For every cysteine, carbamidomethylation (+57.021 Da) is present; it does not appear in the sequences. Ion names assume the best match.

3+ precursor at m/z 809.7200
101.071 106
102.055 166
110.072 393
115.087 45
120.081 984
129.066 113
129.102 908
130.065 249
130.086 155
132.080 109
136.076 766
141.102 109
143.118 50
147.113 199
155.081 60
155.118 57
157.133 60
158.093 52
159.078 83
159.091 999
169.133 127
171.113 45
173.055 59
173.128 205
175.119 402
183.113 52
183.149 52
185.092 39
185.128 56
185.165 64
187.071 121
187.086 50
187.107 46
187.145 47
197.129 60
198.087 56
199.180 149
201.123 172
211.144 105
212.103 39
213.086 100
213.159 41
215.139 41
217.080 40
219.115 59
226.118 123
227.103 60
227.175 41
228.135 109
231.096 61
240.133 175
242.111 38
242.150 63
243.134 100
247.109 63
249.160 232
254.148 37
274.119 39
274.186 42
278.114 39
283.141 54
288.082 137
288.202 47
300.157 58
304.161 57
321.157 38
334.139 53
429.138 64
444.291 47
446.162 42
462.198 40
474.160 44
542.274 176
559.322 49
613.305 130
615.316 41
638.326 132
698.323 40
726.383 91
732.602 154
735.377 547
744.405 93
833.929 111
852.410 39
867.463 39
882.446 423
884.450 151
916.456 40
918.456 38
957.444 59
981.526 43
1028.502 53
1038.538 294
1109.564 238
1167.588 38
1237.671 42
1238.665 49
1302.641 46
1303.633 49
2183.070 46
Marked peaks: 175.119 y1, 274.186 y2, 638.326 y5, 735.377 y6, 882.446 y7, 981.526 y8, 1038.538 y9, 1109.564 y10, 1237.671 y11, 833.929 y16^2, 884.450 y17^2, 173.055 b2, 288.082 b3, 474.160 b4, 158.093 y1-NH3, 101.071 internal AG-CO, 129.066 internal AG, 159.078 internal TG, 173.128 internal TV-CO, 183.113 internal TV-H2O, 185.092 internal PS, 201.123 internal TV, 228.135 internal AGV, 278.114 internal NY, 462.198 internal PSNY, 120.081 F immonium, 136.076 Y immonium, 159.091 W immonium, 1238.665 y11 M+1
Proposed peptide: DGDWWTGTVGDKAGVFPSNYVR
Match probability: 0.98
Modifications: none | Chemical formula: C110H155N29O34 | Theoretical neutral mass: 2426.1291 Da | Order not fixed by the main ion series: D1-G2, G7-D11, S18-Y20

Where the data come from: Organism(s): Homo sapiens. Experimental condition: material: primary fibroblasts; treatment: untreated control; extract: cytoplasmic fraction; method: LC-MS/MS data-dependent, Q Exactive, label-free. The peptides result from digestion with trypsin. Spectra were acquired by HCD fragmentation.